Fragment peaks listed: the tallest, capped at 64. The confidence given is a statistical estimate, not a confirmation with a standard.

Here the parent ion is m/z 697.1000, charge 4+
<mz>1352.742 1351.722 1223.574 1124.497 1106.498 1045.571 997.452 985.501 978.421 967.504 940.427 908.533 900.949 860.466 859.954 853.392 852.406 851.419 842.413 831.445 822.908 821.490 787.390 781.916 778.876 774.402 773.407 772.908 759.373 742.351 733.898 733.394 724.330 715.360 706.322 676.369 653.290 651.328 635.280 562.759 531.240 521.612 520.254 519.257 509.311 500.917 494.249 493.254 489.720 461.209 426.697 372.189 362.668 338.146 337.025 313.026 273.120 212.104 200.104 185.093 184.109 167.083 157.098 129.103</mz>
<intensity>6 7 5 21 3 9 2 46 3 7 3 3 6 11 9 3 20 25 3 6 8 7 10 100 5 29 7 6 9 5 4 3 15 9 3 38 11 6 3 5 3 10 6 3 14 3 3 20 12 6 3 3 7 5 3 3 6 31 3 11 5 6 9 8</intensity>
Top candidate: EHASIDAQSGAGVPNPSTSASPKKSPPPA, probable, 90%
Molecular formula: C118H189N35O43 | Error: +1.1 ppm | Explained intensity: 60% | Bonds covered: 11 of 28 | Source protein: NAD-dependent protein deacetylase sirtuin-2 (SIRT2, Q8IXJ6) | Protein's organism: Homo sapiens | Precursor neutral mass: 2784.371 Da | Residues the ladder does not order: E1-A3, S4-D6, S9-A11, P16-A20, P22-A29
Interpreted peaks:
GV-CO internal 129.103
GV internal 157.098
PS-H2O internal 167.083
PN-CO internal 184.109
PS internal 185.093
AQ internal 200.104
PN internal 212.104
QSG internal 273.120
b3 338.146
b7++ 362.668
b8++ 426.697
b9-H2O++ 461.209
b10-H2O++ 489.720
b5-H2O 520.254
y16+++ 521.612
PSTSAS internal 531.240
b12++ 562.759
b6-H2O 635.280
b6 653.290
y14++ 676.369
b7-H2O 706.322
b7 724.330
y15++ 733.394
y15++ 13C 733.898
y16-H2O++ 772.908
y16-NH3++ 773.407
y16++ 781.916
y8 821.490
y17++ 831.445
y18++ 859.954
y9 908.533
y21++ 967.504
b10-H2O 978.421
b12-H2O 1106.498
b12 1124.497
b13 1223.574
y14 1351.722

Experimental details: This one is from Homo sapiens. Fragmentation was done with HCD.